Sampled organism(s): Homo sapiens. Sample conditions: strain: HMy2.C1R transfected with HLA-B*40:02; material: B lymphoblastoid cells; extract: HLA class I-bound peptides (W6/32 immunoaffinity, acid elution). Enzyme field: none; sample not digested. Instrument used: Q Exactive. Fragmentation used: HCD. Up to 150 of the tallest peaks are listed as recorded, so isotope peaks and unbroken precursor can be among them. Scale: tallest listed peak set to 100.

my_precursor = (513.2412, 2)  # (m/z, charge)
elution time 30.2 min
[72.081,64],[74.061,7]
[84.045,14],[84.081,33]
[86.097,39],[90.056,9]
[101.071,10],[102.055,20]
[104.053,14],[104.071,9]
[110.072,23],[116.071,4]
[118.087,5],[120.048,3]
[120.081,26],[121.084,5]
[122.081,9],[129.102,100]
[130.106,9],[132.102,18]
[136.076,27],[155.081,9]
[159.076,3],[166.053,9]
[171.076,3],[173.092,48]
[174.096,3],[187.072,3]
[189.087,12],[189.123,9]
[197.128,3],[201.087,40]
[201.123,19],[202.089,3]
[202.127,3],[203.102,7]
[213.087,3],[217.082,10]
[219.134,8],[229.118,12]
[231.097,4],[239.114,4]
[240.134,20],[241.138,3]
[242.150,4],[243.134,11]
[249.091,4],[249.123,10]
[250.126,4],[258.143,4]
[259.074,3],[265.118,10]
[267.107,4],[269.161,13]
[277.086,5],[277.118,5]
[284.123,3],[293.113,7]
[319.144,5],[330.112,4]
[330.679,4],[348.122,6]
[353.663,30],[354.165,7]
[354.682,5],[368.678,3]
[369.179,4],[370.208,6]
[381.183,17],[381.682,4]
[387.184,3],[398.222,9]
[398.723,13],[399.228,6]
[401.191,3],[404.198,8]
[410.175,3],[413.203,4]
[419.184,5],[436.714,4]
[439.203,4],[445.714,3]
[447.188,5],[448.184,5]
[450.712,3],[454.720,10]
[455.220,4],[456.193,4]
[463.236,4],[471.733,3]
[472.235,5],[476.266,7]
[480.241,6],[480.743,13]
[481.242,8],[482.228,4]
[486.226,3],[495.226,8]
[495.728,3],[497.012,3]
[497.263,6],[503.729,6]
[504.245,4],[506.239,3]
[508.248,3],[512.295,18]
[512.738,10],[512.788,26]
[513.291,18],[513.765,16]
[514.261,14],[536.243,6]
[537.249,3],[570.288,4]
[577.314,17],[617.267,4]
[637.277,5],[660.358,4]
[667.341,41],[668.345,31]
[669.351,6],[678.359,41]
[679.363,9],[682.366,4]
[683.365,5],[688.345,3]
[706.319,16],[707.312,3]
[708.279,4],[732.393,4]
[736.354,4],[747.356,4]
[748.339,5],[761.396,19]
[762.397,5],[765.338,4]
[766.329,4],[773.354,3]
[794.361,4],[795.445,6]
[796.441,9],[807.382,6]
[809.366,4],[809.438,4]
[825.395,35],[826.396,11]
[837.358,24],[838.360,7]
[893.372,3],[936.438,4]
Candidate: AEM(ox)TTRMVA
Confidence in the match: confident
Mods: oxidation on M3 | Molecular formula: C40H72N12O15S2 | Calculated monoisotopic mass: 1024.4682 Da | Share of listed intensity explained: 34% | Protein: Proteasome subunit beta type-10 (PSMB10, P40306) | Location: 91-99 | Species: Homo sapiens | Precursor neutral mass: 1024.468 Da
Annotated peaks:
y1 90.056
y2 189.123
y4 476.266
y5 577.314
y6 678.359
y7 825.395
y7^2 413.203
b2 201.087
b3 348.122
b6 706.319
b6^2 353.663
b7 837.358
b7^2 419.184
y6-18^2 330.679
y7-64 761.396
y7-18 807.382
y7-18^2 404.198
b3-64 284.123
b3-18 330.112
b7-18^2 410.175
a2 173.092
a7 809.366
p-64^2 481.242
internal M(ox)TTR 506.239
Imm-V 72.081
Imm-T 74.061
Imm-E-18 84.045
Imm-E 102.055
Imm-M 104.053
a2 iso1 174.096
b2 iso1 202.089
b6^2 iso1 354.165
y6 iso1 679.363
y7-64 iso1 762.397
y7 iso1 826.396
b7 iso1 838.360